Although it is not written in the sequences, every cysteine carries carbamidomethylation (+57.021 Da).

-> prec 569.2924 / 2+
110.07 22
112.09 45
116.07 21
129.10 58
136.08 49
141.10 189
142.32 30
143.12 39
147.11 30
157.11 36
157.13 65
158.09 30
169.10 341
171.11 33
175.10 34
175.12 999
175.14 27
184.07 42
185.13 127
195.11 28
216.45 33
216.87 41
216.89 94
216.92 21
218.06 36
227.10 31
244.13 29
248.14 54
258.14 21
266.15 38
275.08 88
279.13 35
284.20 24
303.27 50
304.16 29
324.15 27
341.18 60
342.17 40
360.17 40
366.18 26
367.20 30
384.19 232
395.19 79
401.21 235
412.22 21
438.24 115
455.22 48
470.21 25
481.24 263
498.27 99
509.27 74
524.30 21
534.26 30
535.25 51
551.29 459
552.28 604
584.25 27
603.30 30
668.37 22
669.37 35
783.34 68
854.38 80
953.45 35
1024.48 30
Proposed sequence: IAVAAQNCYK
Probability: 90%
Mods: only the fixed ones
Calculated mass: 1136.5648 Da
Error: +4.8 ppm
Intensity explained: 11%
Bond coverage: 7 of 9
Residues whose order the peaks leave open: A5-Q6, C8-Y9
Interpreted peaks:
y1-H2O 129.10
immonium Y 136.08
y1 147.11
a2 157.13
b2 185.13
b3 284.20
y3 470.21
y4 584.25
b7 668.37
y6 783.34
y7 854.38
y8 953.45
y9 1024.48

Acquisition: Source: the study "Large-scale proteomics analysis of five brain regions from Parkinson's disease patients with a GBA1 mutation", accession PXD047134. Species: Homo sapiens. The sample: material: brain tissue; clinical group: idiopathic Parkinson's disease. Protein cleavage by trypsin. Spectra were recorded on Q Exactive HF using HCD fragmentation.